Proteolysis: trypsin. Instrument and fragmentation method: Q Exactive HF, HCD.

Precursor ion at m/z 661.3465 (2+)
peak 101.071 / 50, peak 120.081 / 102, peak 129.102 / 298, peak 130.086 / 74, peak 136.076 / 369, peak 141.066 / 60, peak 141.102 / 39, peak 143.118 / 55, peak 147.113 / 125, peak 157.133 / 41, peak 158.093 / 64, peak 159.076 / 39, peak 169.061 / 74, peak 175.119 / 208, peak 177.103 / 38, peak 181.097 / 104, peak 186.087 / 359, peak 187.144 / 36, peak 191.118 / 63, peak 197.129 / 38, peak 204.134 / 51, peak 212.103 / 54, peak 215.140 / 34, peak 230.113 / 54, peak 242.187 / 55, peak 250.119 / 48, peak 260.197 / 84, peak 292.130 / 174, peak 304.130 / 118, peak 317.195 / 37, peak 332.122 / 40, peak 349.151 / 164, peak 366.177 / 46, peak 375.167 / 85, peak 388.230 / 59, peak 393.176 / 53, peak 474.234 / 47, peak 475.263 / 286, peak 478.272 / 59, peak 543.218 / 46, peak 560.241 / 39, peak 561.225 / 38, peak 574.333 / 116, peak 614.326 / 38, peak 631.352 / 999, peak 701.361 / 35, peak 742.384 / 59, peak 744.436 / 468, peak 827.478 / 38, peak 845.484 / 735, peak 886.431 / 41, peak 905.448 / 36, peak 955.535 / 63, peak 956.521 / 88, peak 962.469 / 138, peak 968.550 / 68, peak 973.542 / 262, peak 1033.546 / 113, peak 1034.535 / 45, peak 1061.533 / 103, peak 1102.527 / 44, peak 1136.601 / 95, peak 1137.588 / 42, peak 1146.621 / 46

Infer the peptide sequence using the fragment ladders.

The precursor ion (m/z 661.3465, charge 2+) has a neutral mass of 1320.678 Da.

y series | from C-terminus | start H2O + H+ (19.018):
y1 175.119: +156.101 = R
y3 317.195: +142.076 = possibly A + A
y4 388.230: +71.035 = A
y5 475.263: +87.033 = S
y6 574.333: +99.070 = V
y7 631.352: +57.019 = G
y8 744.436: +113.084 = L/I
y9 845.484: +101.048 = T
y10 973.542: +128.058 = Q
y11 1136.601: +163.059 = Y
Beyond the last y ion, up to the whole peptide (MH+): 185.08 = possibly A + N, or G + Q

b series read N-terminus first; origin at a proton (1.007):
b2 186.087: +185.080 = possibly A + N, or G + Q
b3 349.151: +163.064 = Y

Combined: [185.080 Da]YQTLGVSA[142.076 Da]R. These steps give only the mass of each gap. I and L are not distinguished.

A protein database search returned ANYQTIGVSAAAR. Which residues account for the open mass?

AN weighs 185.080, for the gap of 185.080.
AA weighs 142.074, for the gap of 142.076.
Peptide mass: 1320.679 Da (calculated).

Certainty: confident
Assignments: 101.071 imm(Q) | 136.076 imm(Y) | 141.066 int(SA-H2O) | 158.093 a2 | 159.076 int(SA) | 169.061 b2-NH3 | 175.119 y1 | 186.087 b2 | 187.144 int(TI-CO) | 197.129 int(TI-H2O) | 212.103 int(QT-H2O) | 215.140 int(TI) | 230.113 int(QT) | 292.130 int(YQ) | 317.195 y3 | 332.122 b3-NH3 | 349.151 b3 | 375.167 int(YQT-H2O) | 388.230 y4 | 393.176 int(YQT) | 475.263 y5 | 478.272 y10-H2O 2+ | 560.241 b5-H2O | 561.225 b5-NH3 | 574.333 y6 | 614.326 y7-NH3 | 631.352 y7 | 744.436 y8 | 827.478 y9-H2O | 845.484 y9 | 955.535 y10-H2O | 956.521 y10-NH3 | 973.542 y10 | 1136.601 y11